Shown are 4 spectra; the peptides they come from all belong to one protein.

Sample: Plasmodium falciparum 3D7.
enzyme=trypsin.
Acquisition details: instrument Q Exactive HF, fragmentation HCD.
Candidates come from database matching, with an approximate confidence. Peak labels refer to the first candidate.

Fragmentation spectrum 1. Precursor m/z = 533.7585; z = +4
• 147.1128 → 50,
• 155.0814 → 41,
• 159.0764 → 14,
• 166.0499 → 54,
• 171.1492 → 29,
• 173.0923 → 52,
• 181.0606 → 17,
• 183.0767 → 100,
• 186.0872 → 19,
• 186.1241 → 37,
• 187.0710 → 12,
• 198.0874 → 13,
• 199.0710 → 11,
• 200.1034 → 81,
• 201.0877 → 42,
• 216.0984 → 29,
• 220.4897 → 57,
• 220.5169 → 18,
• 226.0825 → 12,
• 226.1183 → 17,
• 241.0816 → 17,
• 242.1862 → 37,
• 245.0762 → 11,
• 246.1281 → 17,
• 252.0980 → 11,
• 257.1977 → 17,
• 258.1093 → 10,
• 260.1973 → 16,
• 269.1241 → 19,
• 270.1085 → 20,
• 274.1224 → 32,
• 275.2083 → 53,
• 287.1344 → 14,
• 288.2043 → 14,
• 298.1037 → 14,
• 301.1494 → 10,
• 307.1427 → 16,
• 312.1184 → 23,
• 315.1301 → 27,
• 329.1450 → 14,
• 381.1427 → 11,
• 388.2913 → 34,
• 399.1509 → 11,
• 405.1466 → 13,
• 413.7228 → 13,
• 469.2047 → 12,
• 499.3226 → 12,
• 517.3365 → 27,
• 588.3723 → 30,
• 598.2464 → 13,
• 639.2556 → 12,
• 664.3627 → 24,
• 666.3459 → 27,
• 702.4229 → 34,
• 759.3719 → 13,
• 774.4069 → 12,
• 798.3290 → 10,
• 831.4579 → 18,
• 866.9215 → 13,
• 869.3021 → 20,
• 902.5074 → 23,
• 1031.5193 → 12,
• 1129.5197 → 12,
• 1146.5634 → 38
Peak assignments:
y1 +K	147.1128
y2 +K	275.2083
y3 +L	388.2913
y4 +E	517.3365
y5 +A	588.3723
y6 +N	702.4229
y7 +E	831.4579
y8 +A	902.5074
y10 +DE	1146.5634
y12 2+ +GK	666.3459
y14 2+ +GE	759.3719
y16 2+ +SQ	866.9215
b2 +AQ	200.1034
b3 +E	329.1450
y2-H2O	257.1977
y4-H2O	499.3226
b2-NH3	183.0767
b3-NH3	312.1184
b5-H2O	469.2047
b6-NH3	598.2464
a3	301.1494
AS internal	159.0764
EA-CO internal	173.0923
QG internal	186.0872
GK internal	186.1241
GE internal	187.0710
SQ-H2O internal	198.0874
EA internal	201.0877
SQ internal	216.0984
LK internal	242.1862
DE internal	245.0762
QE internal	258.1093
ASQ-H2O internal	269.1241
ASQ internal	287.1344
QGE internal	315.1301
Assignment: AQEASQGEGKDEAENAELKK
Assignment confidence: 0.99

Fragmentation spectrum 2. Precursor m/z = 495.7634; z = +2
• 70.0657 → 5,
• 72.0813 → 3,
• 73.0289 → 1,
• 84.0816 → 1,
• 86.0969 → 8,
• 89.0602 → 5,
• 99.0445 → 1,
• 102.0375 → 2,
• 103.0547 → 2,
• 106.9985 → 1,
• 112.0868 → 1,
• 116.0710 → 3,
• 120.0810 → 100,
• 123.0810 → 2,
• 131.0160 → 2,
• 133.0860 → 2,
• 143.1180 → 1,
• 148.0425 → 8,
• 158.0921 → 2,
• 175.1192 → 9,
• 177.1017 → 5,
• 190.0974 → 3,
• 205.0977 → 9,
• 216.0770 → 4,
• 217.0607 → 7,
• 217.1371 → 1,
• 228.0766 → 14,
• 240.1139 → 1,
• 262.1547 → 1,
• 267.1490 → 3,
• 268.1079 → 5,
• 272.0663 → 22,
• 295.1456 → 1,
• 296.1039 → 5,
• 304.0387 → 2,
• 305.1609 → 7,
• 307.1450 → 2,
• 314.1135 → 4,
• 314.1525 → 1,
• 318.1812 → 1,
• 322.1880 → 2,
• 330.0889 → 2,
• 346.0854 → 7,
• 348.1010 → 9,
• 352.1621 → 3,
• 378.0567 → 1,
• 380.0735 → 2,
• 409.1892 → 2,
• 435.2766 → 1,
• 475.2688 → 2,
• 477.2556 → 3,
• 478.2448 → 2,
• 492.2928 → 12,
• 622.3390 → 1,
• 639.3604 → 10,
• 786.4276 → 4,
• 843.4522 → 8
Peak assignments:
y1 +R	175.1192
y2 +F	322.1880
y3 +I	435.2766
y4 +G	492.2928
y5 +F	639.3604
y6 +F	786.4276
y7 +G	843.4522
b2 +FG	205.0977
b3 +F	352.1621
y1-NH3	158.0921
y2-NH3	305.1609
y4-NH3	475.2688
y5-NH3	622.3390
a2	177.1017
FF-CO internal	267.1490
FF internal	295.1456
FGI internal	318.1812
GFFG internal	409.1892
immonium L/I	86.0969
immonium R-NH3	112.0868
immonium F	120.0810
Assignment: FGFFGIFR
Assignment confidence: 0.99

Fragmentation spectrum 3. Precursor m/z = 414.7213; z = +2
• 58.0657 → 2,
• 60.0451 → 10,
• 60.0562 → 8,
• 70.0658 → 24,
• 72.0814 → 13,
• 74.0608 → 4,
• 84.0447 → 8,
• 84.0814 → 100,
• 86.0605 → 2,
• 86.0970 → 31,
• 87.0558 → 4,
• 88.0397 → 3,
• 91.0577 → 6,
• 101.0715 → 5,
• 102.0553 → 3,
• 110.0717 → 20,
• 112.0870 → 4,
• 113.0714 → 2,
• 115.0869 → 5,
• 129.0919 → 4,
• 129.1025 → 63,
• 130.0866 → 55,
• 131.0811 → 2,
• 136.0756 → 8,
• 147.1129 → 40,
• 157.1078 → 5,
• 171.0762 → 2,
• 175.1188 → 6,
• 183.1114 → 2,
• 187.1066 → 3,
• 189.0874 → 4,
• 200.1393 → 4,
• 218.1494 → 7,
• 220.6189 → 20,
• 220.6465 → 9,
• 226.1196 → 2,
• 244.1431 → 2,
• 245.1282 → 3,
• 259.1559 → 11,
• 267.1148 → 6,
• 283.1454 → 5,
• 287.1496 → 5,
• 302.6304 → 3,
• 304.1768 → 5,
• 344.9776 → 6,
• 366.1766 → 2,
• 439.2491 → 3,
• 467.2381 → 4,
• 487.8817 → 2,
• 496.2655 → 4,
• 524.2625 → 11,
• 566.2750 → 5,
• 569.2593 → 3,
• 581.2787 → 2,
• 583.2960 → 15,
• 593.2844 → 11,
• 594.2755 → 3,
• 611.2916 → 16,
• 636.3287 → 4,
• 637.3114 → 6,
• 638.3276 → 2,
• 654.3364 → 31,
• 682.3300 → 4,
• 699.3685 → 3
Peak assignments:
y1 +K	147.1129
y2 +A	218.1494
b2 +RF	304.1768
b3 +Y	467.2381
b4 +G	524.2625
b5 +S	611.2916
b6 +A	682.3300
y1-H2O	129.1025
y1-NH3	130.0866
y2-H2O	200.1393
b2-NH3	287.1496
b5-H2O	593.2844
a3	439.2491
a4	496.2655
a5	583.2960
a6	654.3364
immonium S	60.0451
immonium K-NH3	84.0814
immonium R-NH3	112.0870
immonium Y	136.0756
Assignment: RFYGSAK
Assignment confidence: 0.99

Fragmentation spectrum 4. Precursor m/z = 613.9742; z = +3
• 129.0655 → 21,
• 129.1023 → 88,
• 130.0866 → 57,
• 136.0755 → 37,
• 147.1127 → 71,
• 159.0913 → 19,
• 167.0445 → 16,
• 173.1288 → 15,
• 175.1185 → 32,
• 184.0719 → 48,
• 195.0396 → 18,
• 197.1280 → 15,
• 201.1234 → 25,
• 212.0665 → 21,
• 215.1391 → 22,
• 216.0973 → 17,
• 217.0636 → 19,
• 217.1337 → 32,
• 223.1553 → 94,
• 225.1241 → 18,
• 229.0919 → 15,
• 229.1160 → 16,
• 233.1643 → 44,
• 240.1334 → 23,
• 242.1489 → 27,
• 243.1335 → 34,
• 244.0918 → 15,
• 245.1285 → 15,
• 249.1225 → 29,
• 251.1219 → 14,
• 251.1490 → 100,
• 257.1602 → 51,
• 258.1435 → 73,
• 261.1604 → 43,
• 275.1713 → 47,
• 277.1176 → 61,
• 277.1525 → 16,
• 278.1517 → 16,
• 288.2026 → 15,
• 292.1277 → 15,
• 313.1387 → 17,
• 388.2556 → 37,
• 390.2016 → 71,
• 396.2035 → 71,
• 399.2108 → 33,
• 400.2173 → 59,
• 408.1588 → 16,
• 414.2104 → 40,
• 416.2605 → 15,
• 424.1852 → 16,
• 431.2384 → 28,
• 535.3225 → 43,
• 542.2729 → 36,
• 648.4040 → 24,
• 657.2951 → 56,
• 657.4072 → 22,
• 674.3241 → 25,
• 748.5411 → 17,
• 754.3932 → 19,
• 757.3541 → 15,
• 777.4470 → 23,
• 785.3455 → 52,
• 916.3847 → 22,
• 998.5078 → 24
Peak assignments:
y1 +K	147.1127
y2 +Q	275.1713
y3 +I	388.2556
y4 +F	535.3225
y5 +L	648.4040
y6 +E	777.4470
b2 +HI	251.1490
b3 +Y	414.2104
b4 +Q	542.2729
b5 +D	657.2951
b6 +Q	785.3455
b7 +M	916.3847
y1-H2O	129.1023
y1-NH3	130.0866
y2-H2O	257.1602
y2-NH3	258.1435
b3-H2O	396.2035
a2	223.1553
a6	757.3541
EL-CO internal	215.1391
QD-CO internal	216.0973
EL-H2O internal	225.1241
LF-CO internal	233.1643
IQ internal	242.1489
EL internal	243.1335
QD internal	244.0918
FE-CO internal	249.1225
LF internal	261.1604
FE internal	277.1176
IY internal	277.1525
YQ internal	292.1277
FEL internal	390.2016
MFE internal	408.1588
immonium Y	136.0755
Assignment: HIYQDQMFELFIQK
Assignment confidence: 0.99

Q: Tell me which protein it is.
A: Rhoptry neck protein 3 (PF3D7_1252100, Q8I4R5).